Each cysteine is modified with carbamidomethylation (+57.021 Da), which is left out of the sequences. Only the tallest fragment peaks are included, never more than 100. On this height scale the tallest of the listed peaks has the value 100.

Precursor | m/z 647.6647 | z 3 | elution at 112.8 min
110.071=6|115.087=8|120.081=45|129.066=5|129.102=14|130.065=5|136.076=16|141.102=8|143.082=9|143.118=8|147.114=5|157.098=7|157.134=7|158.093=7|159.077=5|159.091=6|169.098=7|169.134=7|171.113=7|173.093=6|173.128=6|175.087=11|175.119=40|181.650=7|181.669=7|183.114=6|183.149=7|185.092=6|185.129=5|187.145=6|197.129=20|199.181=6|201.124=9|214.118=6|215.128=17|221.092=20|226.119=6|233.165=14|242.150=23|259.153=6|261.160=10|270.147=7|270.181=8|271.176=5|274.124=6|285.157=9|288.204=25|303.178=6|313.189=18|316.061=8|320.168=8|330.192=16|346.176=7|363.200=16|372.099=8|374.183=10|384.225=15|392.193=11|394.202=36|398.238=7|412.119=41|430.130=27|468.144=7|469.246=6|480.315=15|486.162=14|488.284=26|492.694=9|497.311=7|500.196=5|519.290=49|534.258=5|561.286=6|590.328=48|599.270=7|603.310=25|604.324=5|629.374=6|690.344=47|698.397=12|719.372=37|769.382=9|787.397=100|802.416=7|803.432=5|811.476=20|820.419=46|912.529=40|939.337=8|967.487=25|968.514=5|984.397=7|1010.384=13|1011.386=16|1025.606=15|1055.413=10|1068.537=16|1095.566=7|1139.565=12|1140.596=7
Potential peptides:
1. AAVAALSSMATFTEAGVSTR (0.99)
Calculated mass: 1939.9673 Da; Explained intensity: 31%; Cleavages seen: 14 of 19; Protein: Nicotinate-nucleotide--dimethylbenzimidazole phosphoribosyltransferase (cobT, P9WP85); Observed mass: 1939.972 Da
Annotated peaks: y1 = 175.119; y3 = 363.200; y5 = 519.290; y6 = 590.328; y7 = 719.372; y8 = 820.419; y9 = 967.487; y10 = 1068.537; y11 = 1139.565; b2 = 143.082; b3 = 242.150; b4 = 313.189; b5 = 384.225; b6 = 497.311; b9 = 802.416; y1-17 = 158.093; y3-17 = 346.176; y11-18^2 = 561.286; a2 = 115.087; Imm-F = 120.081

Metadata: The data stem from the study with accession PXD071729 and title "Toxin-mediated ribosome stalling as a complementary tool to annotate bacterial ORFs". The sample is from Mycobacterium tuberculosis H37Rv. Enzymatic digestion was performed using trypsin. Instrument | Orbitrap Eclipse.